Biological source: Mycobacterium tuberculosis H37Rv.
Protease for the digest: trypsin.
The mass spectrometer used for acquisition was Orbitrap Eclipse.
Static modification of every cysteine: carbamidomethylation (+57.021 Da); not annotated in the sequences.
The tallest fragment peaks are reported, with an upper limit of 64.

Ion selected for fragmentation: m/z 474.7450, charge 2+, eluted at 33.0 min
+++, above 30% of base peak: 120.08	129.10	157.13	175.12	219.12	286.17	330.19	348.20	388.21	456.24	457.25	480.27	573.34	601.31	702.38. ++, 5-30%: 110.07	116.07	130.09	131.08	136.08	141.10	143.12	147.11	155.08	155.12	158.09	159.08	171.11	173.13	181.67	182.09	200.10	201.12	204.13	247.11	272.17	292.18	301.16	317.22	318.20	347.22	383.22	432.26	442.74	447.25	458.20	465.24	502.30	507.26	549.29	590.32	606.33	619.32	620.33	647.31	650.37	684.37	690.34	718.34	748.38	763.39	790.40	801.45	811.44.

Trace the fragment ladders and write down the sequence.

The 2+ precursor ion, m/z 474.7450, has neutral mass 947.475 Da.

y ladder (C-terminus first), start = water + proton (19.018):
y1 147.11: +128.09 = K
y2 204.13: +57.02 = G
y3 317.22: +113.09 = L/I
y5 502.30: +185.08 = a gap, perhaps A + N, or G + Q
y6 573.34: +71.04 = A
y7 702.38: +129.04 = E
y8 801.45: +99.07 = V
Mass difference, last y ion to MH+: 147.03 = M(+15.99)

Partial sequence: M(ox)VEA[185.08 Da]LGK. L stands for leucine or isoleucine, which have the same mass.

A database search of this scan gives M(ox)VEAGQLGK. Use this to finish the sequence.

185.08: GQ, 185.080 by calculation
Total: 947.475 Da calculated, 947.475 Da from the precursor.

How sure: firm, 99%
Annotated peaks:
  129.10 y1-H2O
  130.09 y1-NH3
  147.11 y1
  204.13 y2
  219.12 a2
  247.11 b2
  317.22 y3
  442.74 precursor-CH4SO++
  502.30 y5
  573.34 y6
  684.37 y7-H2O
  702.38 y7
  801.45 y8